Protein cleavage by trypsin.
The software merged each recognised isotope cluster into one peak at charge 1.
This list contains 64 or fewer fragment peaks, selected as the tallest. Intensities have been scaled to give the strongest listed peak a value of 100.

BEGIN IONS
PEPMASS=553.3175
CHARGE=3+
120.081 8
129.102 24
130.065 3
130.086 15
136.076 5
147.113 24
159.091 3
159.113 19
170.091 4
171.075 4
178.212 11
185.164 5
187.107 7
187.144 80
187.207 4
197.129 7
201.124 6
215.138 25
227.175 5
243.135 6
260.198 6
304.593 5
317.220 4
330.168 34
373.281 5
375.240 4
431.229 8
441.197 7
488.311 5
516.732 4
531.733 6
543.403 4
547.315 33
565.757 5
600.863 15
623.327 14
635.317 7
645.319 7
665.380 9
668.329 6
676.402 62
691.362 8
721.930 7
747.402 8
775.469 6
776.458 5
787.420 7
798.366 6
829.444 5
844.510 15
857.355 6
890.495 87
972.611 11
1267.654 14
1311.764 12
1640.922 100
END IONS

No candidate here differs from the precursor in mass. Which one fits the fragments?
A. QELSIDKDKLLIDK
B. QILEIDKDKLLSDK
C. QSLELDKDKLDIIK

C, which is QSLELDKDKLDIIK. b and y ions that find a matching peak: 5 for A, 1 for B and 10 for C.

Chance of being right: 99%
Identified fragments: 129.10 y1-H2O, 130.09 y1-NH3, 147.11 y1, 187.14 y3(2+), 260.20 y2, 330.17 SLE internal, 373.28 y3, 441.20 b4-NH3, 488.31 y4, 547.32 p-H2O(3+), 600.86 y10(2+), 665.38 y11(2+), 668.33 b6-H2O, 691.36 b12-NH3(2+), 721.93 y12(2+), 844.51 y7, 972.61 y8, 1267.65 b11-H2O, 1311.76 y11-H2O